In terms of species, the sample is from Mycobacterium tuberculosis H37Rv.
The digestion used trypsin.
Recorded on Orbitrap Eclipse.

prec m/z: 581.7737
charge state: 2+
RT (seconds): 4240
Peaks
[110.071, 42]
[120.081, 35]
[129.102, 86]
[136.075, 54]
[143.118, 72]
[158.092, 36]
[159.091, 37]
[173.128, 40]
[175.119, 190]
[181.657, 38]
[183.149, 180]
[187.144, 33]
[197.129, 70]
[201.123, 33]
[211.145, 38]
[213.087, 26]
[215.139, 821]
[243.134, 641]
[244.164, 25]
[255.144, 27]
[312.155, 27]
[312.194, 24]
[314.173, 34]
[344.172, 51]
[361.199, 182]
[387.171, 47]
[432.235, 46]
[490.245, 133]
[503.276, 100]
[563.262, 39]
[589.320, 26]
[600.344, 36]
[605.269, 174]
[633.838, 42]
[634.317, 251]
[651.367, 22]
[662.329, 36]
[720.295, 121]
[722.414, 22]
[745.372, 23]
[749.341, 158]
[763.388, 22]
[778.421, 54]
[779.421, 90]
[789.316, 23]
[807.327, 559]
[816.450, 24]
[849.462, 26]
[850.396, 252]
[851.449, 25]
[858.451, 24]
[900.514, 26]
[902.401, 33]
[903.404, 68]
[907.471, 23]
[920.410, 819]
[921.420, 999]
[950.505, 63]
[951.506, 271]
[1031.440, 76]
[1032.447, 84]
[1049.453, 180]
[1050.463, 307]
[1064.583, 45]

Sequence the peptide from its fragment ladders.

The 2+ precursor ion, m/z 581.7737, has neutral mass 1161.533 Da.

y ions, from the C-terminus, starting at water plus a proton (19.018):
y1 175.119: +156.101 = R
y2 361.199: +186.080 = W
y3 490.245: +129.046 = E
y4 605.269: +115.024 = D
y5 720.295: +115.026 = D
y6 807.327: +87.032 = S
y7 920.410: +113.083 = L/I
y8 1049.453: +129.043 = E
From the last y ion to the intact peptide (MH+): 113.09 = L/I

The sequence assigned to this spectrum is LELSDDEWR, and its computed mass is 1161.530 Da. Caveat: nothing in these steps tells L from I.

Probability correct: 99%
Matched peaks: a2 (215.139); y7 (920.410); b2 (243.134); y6 (807.327); y1 (175.119); y2 (361.199); y8 (1049.453); y4 (605.269); y3 (490.245); y5 (720.295); y8-H2O 13C (1032.447); y8-H2O (1031.440); y2-NH3 (344.172); internal LS-CO (173.128); W immonium (159.091); y1-NH3 (158.092); internal LS (201.123); y7-H2O (902.401); y6-H2O (789.316)
Probable second peptide in the scan: IEATDMAAWR, charge 2, m/z 582.28; its peaks: b3 (314.173); y3 (432.235); y4 (503.276); y5 (634.317); y6 (749.341); y8 (921.420); y9 (1050.463)